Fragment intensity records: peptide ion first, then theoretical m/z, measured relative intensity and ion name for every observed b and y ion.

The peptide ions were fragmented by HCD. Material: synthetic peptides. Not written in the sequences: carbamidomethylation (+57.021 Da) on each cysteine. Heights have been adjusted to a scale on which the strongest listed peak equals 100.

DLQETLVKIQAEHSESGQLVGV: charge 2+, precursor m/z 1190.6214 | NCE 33
175.108 5 y2
229.118 23 b2
274.176 5 y3
357.177 40 b3
486.219 31 b4
587.267 36 b5
700.351 30 b6
753.402 13 b13^2
796.918 17 b14^2
799.420 26 b7
861.439 22 b15^2
904.955 17 b16^2
933.466 26 b17^2
997.495 100 b18^2
1012.506 9 y10
1040.599 31 b9
1054.037 38 b19^2
1103.571 12 b20^2
1168.657 9 b10
1239.694 5 b11
1368.737 4 b12
1453.728 4 y14

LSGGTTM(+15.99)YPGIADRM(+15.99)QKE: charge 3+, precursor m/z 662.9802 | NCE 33
148.060 11 y1
201.123 55 b2
258.145 2 b3
276.155 25 y2
315.166 4 b4
354.179 8 y5^2
404.214 1 y3
416.214 2 b5
503.753 2 y8^2
532.264 9 y9^2
580.790 100 y10^2
662.322 52 y11^2
664.297 3 b7
707.350 16 y5
735.839 20 y12^2
786.363 22 y13^2
822.377 15 y6
827.360 1 b8
836.887 6 y14^2
865.398 7 y15^2
893.415 29 y7
893.909 17 y16^2
920.440 2 b17^2
937.425 18 y17^2
981.435 2 b10
1006.499 6 y8
1063.520 15 y9
1160.573 89 y10
1323.636 17 y11
1470.672 3 y12

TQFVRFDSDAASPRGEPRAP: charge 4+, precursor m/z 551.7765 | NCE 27
230.114 18 b2
377.182 2 b3
440.262 3 y4
483.759 1 y9^2
519.278 3 y10^2
548.757 1 b9^2
554.797 6 y11^2
576.952 4 y16^3
609.975 13 y17^3
612.310 2 y12^2
655.826 4 y13^2
658.998 100 y18^3
701.684 9 y19^3
713.339 11 y14^2

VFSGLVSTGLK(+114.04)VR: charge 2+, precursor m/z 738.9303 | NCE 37
175.119 12 y1
247.144 15 b2
274.187 3 y2
334.176 2 b3
391.198 4 b4
504.282 7 b5
516.325 6 y3
629.409 5 y4
686.431 21 y5
787.478 23 y6
874.510 100 y7
973.579 67 y8
1086.663 9 y9
1143.684 16 y10
1230.716 40 y11
1377.785 2 y12